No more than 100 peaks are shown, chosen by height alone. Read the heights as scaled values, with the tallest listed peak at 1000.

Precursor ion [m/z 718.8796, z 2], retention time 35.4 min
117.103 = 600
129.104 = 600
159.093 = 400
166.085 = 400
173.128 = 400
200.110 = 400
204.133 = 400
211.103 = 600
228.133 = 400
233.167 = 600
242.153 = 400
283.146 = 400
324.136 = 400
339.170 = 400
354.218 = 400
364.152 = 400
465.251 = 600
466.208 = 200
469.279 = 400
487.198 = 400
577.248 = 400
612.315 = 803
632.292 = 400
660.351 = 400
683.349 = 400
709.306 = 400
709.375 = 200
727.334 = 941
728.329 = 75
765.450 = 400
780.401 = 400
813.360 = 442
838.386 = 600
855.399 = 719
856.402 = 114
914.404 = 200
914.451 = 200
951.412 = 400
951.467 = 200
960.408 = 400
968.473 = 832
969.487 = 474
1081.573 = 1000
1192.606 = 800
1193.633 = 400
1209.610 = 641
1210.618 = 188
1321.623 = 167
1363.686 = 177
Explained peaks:
y2	204.133
b2-NH3	211.103
b2	228.133
b3-NH3	339.170
y4	465.251
int FFNG	466.208
b4	469.279
y5	612.315
y11-H2O++	660.351
y6	727.334
y7-NH3	838.386
y7	855.399
y7 isotope	856.402
y8-NH3	951.467
y8	968.473
y9	1081.573
y10-NH3	1192.606
y10	1209.610
y10 isotope	1210.618
Likeliest peptide: VQQLLQDFFNGK
Est. probability: 99%
Chemical formula: C66H101N17O19; Monoisotopic mass: 1435.7460 Da; Mass error: -0.9 ppm; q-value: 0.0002; Order not shown by the fragments: V1-Q2, F9-N10, G11-K12

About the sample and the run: The sample was sourced from Cicer arietinum. Enzymatic digestion was performed using trypsin. The mass spectrometer was TripleTOF 6600.